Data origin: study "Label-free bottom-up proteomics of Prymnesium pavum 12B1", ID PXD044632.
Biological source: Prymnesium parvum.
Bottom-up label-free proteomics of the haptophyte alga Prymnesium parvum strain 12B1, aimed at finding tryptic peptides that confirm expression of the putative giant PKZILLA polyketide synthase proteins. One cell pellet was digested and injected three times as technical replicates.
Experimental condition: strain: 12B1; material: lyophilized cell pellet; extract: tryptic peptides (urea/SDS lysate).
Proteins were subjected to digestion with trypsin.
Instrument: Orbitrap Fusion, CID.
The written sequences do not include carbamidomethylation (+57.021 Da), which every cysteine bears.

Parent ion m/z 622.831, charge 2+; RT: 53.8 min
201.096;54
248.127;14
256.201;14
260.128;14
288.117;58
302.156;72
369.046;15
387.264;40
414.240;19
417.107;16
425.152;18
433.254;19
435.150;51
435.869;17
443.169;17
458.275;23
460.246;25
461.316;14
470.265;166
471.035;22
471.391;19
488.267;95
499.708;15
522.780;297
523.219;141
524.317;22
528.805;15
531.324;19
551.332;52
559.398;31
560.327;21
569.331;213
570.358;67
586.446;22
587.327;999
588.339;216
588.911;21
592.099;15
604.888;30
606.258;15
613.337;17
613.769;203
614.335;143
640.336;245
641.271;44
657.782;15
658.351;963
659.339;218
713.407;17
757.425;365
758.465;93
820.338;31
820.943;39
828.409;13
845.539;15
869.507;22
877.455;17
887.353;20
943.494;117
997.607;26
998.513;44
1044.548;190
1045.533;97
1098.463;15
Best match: TVTWVAPGGQTK
Probability correct: 99%
Competing matches: none close
Modified residues: none; Calculated mass: 1243.6561 Da; Source protein: 2Fe-2S ferredoxin-type domain-containing protein (AB1Y20_023564, A0AB34JHF9); Residues: 68-79; Measured neutral mass: 1243.647 Da; Residues whose order the peaks leave open: T1-V2, P7-G8, G9-K12
Marked peaks: 433.25 y_4 | 488.27 b_4 | 522.78 y_10(2+) | 569.33 b_5-H2O | 587.33 b_5 | 588.34 b_5 isotope | 614.34 prec-NH3(2+) | 640.34 b_6-H2O | 658.35 b_6 | 757.43 y_8 | 943.49 y_9 | 1044.55 y_10